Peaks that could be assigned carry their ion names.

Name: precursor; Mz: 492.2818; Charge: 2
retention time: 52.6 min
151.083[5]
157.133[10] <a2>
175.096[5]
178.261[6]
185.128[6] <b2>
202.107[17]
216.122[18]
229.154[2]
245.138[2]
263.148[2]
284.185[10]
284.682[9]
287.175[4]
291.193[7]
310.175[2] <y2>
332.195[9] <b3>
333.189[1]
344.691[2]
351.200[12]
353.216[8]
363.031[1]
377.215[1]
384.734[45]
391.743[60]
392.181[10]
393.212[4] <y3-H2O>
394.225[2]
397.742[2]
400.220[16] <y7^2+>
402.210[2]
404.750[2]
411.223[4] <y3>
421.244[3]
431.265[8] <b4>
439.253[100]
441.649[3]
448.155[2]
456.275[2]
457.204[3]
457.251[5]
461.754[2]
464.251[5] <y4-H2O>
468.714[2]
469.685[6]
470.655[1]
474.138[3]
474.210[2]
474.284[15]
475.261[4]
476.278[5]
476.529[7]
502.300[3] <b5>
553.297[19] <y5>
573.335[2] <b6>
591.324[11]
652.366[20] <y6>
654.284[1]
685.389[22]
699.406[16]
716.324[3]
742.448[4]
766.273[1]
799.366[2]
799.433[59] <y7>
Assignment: ALFVAATYK, 0.99
PTMs: none
Theoretical neutral mass: 982.5488 Da
Mass error: +0.3 ppm
Bonds covered: 6 of 8
Measured neutral mass: 982.549 Da

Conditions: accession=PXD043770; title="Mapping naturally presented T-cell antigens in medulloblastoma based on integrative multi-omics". Derived from Homo sapiens. Conditions of this sample: material: brain tumor tissue; clinical group: medulloblastoma; extract: HLA class I immunoprecipitation (W6/32). Digestion protocol: none (no protease). MS2 spectra: CID, acquired on Orbitrap Fusion Lumos.